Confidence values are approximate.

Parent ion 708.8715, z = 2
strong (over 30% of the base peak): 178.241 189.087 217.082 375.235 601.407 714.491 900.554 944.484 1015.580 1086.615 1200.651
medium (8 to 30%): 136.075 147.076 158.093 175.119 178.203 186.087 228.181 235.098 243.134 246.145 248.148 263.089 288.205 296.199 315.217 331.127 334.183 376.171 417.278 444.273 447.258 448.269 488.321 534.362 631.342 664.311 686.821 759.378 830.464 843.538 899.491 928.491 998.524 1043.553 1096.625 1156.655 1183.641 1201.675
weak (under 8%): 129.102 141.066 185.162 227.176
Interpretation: SENADGELLLSIR
Conf.: secure, 99%
Chemical formula: C59H101N17O23
Calculated mass: 1415.7256 Da
Error: +2.0 ppm
Cleavages seen: 11 of 12
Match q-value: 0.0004
Marked peaks:
158.09 → y1-NH3
175.12 → y1
186.09 → int. NA
189.09 → a2
217.08 → b2
227.18 → int. LL
243.13 → int. EL
288.21 → y2
331.13 → b3
375.24 → y3
488.32 → y4
601.41 → y5
714.49 → y6
843.54 → y7
900.55 → y8
1015.58 → y9
1086.62 → y10
1183.64 → y11-NH3
1200.65 → y11
Probably mixed in: MMLVNAQLDDIR (2+), giving b2 263.09, b3 376.17, y5 631.34, y8 944.48, y9 1043.55

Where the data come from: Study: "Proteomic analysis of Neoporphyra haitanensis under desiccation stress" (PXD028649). The sample was prepared from Pyropia haitanensis. Freeze-dried thalli lysed in SDT buffer, acetone-precipitated, trypsin-digested, desalted; peptides fractionated and analysed by nano-LC (Easy-nLC 1200, PepMap C18) MS/MS on an Orbitrap Fusion Lumos; label-free quantification. Recorded for this sample: material: thalli; treatment: desiccation to 5% relative water content. For digestion, trypsin was used. Data were collected with HCD fragmentation on Orbitrap Fusion Lumos.